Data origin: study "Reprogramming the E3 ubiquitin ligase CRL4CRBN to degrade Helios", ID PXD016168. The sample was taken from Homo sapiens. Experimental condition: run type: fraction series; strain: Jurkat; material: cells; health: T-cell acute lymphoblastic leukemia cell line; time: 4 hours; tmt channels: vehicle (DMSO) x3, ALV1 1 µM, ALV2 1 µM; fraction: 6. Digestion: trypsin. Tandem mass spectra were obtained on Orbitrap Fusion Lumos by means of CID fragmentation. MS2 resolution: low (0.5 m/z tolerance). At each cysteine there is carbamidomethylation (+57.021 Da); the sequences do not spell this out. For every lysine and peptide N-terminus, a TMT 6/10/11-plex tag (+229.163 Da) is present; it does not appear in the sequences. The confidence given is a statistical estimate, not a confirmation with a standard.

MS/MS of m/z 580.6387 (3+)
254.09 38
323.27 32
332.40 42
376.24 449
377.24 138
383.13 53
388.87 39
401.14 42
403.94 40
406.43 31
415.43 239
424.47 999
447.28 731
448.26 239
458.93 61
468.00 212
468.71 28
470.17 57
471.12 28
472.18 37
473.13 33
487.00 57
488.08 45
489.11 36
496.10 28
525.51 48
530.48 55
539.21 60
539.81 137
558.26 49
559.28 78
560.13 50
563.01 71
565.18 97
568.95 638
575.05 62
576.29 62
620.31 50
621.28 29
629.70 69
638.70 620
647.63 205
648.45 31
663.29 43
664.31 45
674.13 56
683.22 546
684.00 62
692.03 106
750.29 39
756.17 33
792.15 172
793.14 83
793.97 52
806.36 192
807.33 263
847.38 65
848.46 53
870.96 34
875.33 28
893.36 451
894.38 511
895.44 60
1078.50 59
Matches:
  NEFWSPSSEAK (confident, 99%)
Modified residues: only the fixed ones; Formula: C73[13C]8H120N16[15N]2O24; Mass error: +0.6 ppm; Intensity explained: 53%; Bonds covered: 7 of 10
Marked peaks: 376.24 [y1]; 377.24 [y1 isotope]; 415.43 [y6-H2O 2+]; 424.47 [y6 2+]; 447.28 [y2]; 448.26 [y2 isotope]; 468.00 [y7 2+]; 539.21 [b7 2+]; 558.26 [y3-H2O]; 559.28 [y3-NH3]; 620.31 [b3]; 647.63 [b9 2+]; 663.29 [y4]; 683.22 [b10 2+]; 750.29 [y5]; 806.36 [b4]; 847.38 [y6]; 893.36 [b5]